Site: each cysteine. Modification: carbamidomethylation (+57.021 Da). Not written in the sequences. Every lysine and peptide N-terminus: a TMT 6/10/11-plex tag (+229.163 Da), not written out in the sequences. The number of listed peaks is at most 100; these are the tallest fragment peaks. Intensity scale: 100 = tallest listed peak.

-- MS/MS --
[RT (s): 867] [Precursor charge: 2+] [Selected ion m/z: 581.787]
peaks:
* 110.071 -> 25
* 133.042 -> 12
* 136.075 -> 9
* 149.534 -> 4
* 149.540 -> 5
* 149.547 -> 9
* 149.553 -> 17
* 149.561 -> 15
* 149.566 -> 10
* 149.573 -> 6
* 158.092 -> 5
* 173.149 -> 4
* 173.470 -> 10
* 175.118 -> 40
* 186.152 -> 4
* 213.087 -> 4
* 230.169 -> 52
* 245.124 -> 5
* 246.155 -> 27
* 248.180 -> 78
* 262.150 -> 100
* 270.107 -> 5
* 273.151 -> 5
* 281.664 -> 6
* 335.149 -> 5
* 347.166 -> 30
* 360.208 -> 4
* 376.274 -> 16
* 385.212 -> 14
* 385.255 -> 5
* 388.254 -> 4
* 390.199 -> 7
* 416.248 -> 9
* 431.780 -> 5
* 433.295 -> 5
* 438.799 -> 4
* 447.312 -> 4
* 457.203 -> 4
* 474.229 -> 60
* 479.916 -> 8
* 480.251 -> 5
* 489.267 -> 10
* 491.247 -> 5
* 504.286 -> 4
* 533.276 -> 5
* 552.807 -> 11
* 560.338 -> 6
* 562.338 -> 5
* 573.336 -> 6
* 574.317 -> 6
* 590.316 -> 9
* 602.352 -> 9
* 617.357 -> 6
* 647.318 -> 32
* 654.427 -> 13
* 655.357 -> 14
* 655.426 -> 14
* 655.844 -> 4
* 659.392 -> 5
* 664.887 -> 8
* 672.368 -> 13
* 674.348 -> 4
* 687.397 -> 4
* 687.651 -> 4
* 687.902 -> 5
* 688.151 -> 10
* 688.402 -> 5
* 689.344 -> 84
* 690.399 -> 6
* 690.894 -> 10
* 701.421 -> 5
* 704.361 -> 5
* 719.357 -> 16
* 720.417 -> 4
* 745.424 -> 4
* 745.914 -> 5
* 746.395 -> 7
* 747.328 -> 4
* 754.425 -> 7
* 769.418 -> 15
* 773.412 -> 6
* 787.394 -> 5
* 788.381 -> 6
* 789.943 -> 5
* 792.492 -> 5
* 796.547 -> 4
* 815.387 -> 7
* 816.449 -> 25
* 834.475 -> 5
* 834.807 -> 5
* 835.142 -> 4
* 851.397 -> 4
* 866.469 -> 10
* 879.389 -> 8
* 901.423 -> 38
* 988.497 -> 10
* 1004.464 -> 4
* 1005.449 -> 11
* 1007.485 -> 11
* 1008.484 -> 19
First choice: WGTDPDSR (prob. 0.95)
Matched intensity: 34% | Bond coverage: 5 of 7 | From protein: J domain-containing protein (CTHT_0001630, G0RZ42) | Residues: 111-118
Ions assigned:
262.150 → y2
689.344 → b4
474.229 → y4
230.169 → intact tag
175.118 → y1
901.423 → b6
416.248 → b1
574.317 → b3
158.092 → y1-NH3
245.124 → y2-NH3
388.254 → a1
747.328 → y7
457.203 → y4-NH3

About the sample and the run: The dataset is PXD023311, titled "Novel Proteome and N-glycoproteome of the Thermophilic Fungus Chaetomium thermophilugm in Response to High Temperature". Source organism: Thermochaetoides thermophila. Experimental condition: strain: CGMCC 3.17990; material: mycelium; medium: CCM medium; time: 3 days growth; temperature: 30, 50 and 55 °C mixed in one TMT set; fraction: 8. Digestion was done with trypsin. Fragment spectra were generated by HCD and measured on Q Exactive Plus.